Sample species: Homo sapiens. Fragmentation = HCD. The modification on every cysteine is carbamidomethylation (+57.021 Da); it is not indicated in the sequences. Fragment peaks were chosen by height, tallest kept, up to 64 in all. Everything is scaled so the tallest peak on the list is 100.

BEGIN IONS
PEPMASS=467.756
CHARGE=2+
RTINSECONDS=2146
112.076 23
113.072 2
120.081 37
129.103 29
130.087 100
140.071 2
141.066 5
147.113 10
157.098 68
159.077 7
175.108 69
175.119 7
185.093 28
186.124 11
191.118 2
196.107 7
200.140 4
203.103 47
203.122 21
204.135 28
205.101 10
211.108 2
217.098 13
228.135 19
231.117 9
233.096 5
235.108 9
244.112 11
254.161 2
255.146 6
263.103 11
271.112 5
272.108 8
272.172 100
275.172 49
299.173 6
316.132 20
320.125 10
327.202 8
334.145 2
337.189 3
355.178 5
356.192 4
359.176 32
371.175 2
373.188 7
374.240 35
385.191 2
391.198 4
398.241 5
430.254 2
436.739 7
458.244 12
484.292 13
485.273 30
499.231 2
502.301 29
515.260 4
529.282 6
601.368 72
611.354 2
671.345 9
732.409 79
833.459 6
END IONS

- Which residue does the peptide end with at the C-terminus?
  K = lysine.

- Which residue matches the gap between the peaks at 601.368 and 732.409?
  A gap of 131.041 fits methionine (M), residue mass 131.040.

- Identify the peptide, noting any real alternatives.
  TTMVQVAGK [almost certain, 99%]

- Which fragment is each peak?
  y1-NH3 (130.087), y7 (732.409), y6 (601.368), a2 (175.108), y3 (275.172), b2 (203.103), y4 (374.240), internal MVQ (359.176), y5-NH3 (485.273), y5 (502.301), y1-H2O (129.103), b2-H2O (185.093), y2 (204.135), internal MV-CO (203.122), b3-H2O (316.132), internal VQ (228.135), internal MVQV (458.244), y2-H2O (186.124), y1 (147.113), internal TM-CO (205.101), internal MV (231.117), internal VQV (327.202), y8 (833.459), internal QVA (299.173), internal VQVA (398.241), internal TM (233.096), internal QVAG (356.192), internal VQ-CO (200.140), b3 (334.145)

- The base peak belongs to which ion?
  The peak at m/z 130.087 comes from y1-NH3, that is, the last residue (K), charge 1+ after loss of ammonia.

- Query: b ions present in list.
  b2 and b3.

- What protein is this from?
  Glucokinase regulatory protein (GCKR, Q14397), residues 81 to 89.